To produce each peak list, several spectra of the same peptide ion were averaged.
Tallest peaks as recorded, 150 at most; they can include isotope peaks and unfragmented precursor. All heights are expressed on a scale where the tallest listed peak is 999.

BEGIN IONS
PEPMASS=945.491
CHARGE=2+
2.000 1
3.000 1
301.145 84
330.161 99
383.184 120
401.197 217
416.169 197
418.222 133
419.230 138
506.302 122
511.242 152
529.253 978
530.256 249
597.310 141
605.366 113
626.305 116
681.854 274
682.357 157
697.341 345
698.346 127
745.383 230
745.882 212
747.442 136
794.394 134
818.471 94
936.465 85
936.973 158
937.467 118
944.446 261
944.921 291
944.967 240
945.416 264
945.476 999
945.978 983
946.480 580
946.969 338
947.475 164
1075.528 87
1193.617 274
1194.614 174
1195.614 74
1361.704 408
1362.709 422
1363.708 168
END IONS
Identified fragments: 945.476 -> prec++; 945.978 -> prec++ isotope; 529.253 -> b5; 946.480 -> prec++ 2nd isotope; 1362.709 -> y13 isotope; 1361.704 -> y13; 697.341 -> b7; 946.969 -> prec++ 3rd isotope; 1193.617 -> y11; 530.256 -> b5 isotope; 745.383 -> y14++; 401.197 -> b4; 745.882 -> y14++ isotope; 416.169 -> int. DTAQ; 1194.614 -> y11 isotope; 1363.708 -> y13 2nd isotope; 936.973 -> prec-NH3++; 511.242 -> b5-H2O; 597.310 -> y11++; 747.442 -> y7; 794.394 -> b8; 698.346 -> b7 isotope; 506.302 -> y4; 383.184 -> b4-H2O; 937.467 -> prec-NH3++ isotope; 626.305 -> b6; 605.366 -> y5; 330.161 -> b3; 818.471 -> y8; 936.465 -> prec-H2O++; 301.145 -> int. TAQ; 1195.614 -> y11 2nd isotope
Best match: IDTAQPAPDYAAAVAFLR (99%)
Molecular formula: C86H132N22O26
Theoretical neutral mass: 1888.9683 Da
Share of listed intensity explained: 81%
Backbone bonds with an ion: 10 of 17
Order taken from the database: I1-T3, D9-Y10, A15-R18

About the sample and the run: The material is from Zea mays. The peptide ions were fragmented by CID.